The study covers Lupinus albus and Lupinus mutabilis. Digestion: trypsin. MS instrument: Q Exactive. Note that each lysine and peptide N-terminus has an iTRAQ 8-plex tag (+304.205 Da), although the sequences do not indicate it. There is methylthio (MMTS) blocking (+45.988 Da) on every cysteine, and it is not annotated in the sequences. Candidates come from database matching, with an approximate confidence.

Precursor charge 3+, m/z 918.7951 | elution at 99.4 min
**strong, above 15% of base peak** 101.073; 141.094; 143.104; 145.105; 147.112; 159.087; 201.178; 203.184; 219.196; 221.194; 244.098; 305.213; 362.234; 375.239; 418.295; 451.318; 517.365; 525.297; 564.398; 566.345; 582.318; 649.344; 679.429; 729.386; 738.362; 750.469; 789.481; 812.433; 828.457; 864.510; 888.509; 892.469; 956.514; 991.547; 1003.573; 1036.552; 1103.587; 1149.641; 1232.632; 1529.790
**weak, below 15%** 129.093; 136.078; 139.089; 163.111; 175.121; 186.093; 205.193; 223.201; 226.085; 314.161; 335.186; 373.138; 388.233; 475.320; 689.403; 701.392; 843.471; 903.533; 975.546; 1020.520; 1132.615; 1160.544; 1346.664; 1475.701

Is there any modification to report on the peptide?
The answer is no.

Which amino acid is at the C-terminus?
K (lysine).

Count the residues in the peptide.
Its length is 19 residues.

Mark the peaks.
451.32: y(1) +K, 566.35: y(2) +D, 679.43: y(3) +I, 750.47: y(4) +A, 864.51: y(5) +N, 362.23: b(1) +G, 525.30: b(2) +Y, 582.32: b(3) +G, 729.39: b(4) +F, 828.46: b(5) +V, 956.51: b(6) +Q, 1103.59: b(7) +F, 1232.63: b(8) +E, 1346.66: b(9) +N, 1475.70: b(10) +E, 975.55: y(6)-NH3, 701.39: a(4), 373.14: int(ENE), 136.08: imm(Y), 305.21: cleaved tag

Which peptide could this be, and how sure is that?
GYGFVQFENEESAQNAIDK
Posterior probability: 0.99

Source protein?
Polyadenylate-binding protein (Lalb_Chr23g0267201, A0A6A4NJU9, Lupinus albus), residues 152 to 170; the same sequence is also encoded elsewhere (other genes: 1).

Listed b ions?
b1, b2, b3, b4, b5, b6, b7, b8, b9 and b10.

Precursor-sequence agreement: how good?
Theoretical m/z 918.7992; mass error -4.5 ppm.